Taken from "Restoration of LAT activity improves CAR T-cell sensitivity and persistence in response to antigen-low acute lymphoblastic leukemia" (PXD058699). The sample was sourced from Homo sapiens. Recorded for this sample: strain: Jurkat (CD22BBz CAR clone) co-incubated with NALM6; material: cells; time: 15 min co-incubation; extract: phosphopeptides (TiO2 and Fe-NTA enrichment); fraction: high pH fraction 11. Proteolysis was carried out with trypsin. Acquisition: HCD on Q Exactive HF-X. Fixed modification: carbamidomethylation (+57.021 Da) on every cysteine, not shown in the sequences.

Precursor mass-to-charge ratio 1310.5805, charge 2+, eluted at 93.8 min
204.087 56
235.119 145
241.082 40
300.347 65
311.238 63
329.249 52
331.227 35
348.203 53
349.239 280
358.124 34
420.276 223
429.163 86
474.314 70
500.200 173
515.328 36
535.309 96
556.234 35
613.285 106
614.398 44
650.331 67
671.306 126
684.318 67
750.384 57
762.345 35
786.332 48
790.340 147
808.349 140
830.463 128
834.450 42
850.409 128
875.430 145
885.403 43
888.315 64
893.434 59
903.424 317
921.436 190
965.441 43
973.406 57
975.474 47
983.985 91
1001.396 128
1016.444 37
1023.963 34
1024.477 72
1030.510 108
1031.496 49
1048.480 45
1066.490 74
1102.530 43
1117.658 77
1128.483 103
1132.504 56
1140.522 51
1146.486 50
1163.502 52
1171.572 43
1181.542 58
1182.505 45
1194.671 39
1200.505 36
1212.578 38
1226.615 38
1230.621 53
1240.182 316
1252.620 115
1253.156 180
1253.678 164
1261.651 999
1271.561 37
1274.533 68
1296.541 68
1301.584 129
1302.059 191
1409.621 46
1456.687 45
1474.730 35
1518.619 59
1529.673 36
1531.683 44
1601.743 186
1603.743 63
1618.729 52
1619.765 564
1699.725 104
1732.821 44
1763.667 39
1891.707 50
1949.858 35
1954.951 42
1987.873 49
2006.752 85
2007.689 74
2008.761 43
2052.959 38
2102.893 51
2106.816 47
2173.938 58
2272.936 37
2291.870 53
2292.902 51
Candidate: K(+4.03)PVWVDEEDEDEEMVDMMNNR(+6.02) (prob. 0.85)
Molecular formula: C101[13C]6H160[2H]4N28O42S3 | Calculated mass: 2619.1172 Da | Matched intensity: 12% | Backbone bonds with an ion: 10 of 20 | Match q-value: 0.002 | Organism: Homo sapiens | Measured neutral mass: 2619.146 Da | Stretches of unproven order: K1-V3, E7-D9, E10-D11, M17-R21
Marked peaks:
- b3-H2O, 311.238
- b3, 329.249
- b4, 515.328
- b5, 614.398
- y5, 671.306
- y6, 786.332
- y7, 885.403
- y8, 1016.444
- b9, 1102.530
- y10, 1274.533
- parent-H2O^2, 1301.584
- parent-NH3^2, 1302.059
- y12, 1518.619
- y15, 1891.707
- b16, 1949.858
- y16, 2006.752
- y18, 2291.870